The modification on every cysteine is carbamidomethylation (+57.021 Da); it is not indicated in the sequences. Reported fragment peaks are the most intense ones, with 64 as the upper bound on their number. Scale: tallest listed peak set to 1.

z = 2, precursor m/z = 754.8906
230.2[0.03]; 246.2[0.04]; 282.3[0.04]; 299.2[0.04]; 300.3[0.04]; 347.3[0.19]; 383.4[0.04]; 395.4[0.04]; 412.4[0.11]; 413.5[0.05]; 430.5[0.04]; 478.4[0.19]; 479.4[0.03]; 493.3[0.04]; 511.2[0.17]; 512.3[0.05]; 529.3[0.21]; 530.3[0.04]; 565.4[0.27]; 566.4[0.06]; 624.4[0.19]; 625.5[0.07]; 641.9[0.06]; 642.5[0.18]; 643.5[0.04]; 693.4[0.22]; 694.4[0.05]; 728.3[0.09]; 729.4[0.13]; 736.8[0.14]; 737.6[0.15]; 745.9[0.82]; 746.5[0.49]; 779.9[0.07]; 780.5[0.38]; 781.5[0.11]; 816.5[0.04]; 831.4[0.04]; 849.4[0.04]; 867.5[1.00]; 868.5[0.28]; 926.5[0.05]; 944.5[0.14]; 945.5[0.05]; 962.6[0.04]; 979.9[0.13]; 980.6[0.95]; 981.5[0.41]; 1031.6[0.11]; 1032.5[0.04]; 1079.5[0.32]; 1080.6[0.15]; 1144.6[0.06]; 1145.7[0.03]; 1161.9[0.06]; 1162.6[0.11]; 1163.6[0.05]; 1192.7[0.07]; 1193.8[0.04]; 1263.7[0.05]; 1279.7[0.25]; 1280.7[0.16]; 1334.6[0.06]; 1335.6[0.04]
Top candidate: TQSLVISSQSMTAR
Reliability: 0.99
Matched intensity: 83%
From protein: D-fructose 1,6-bisphosphatase class 2/sedoheptulose 1,7-bisphosphatase (SYNPCC7002_A1301, B1XLK5)
Residues: 316-329
Residues whose order the peaks leave open: T1-Q2
Fragment assignments: 230.2 b2 | 246.2 y2 | 299.2 b3-H2O | 347.3 y3 | 412.4 b4-H2O | 430.5 b4 | 478.4 y4 | 479.4 y4 13C | 511.2 b5-H2O | 529.3 b5 | 530.3 b5 13C | 565.4 y5 | 566.4 y5 13C | 624.4 b6-H2O | 642.5 b6 | 643.5 b6 13C | 693.4 y6 | 694.4 y6 13C | 729.4 b7 | 745.9 prec-H2O^2 | 780.5 y7 | 781.5 y7 13C | 816.5 b8 | 849.4 y8-H2O | 867.5 y8 | 868.5 y8 13C | 926.5 b9-H2O | 944.5 b9 | 945.5 b9 13C | 962.6 y9-H2O | 980.6 y9 | 981.5 y9 13C | 1031.6 b10 | 1032.5 b10 13C | 1079.5 y10 | 1080.6 y10 13C | 1144.6 b11-H2O | 1162.6 b11 | 1163.6 b11 13C | 1192.7 y11 | 1193.8 y11 13C | 1263.7 b12 | 1279.7 y12 | 1280.7 y12 13C | 1334.6 b13 | 1335.6 b13 13C

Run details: The study covers Synechococcus sp. and Picosynechococcus sp. PCC 7002. Sample details: strain: PCC 7002; material: cells; medium: A+ medium, 37 °C, continuous light; treatment: biotin-phenol 2.5 mM 30 min then H2O2 10 mM 1 min (APEX2 labelling); extract: streptavidin enrichment of biotinylated proteins, on-bead trypsin digest. Enzymatic digestion was performed using trypsin. Tandem mass spectra were obtained on Q Exactive HF-X. Fragment tolerance: 0.5 m/z.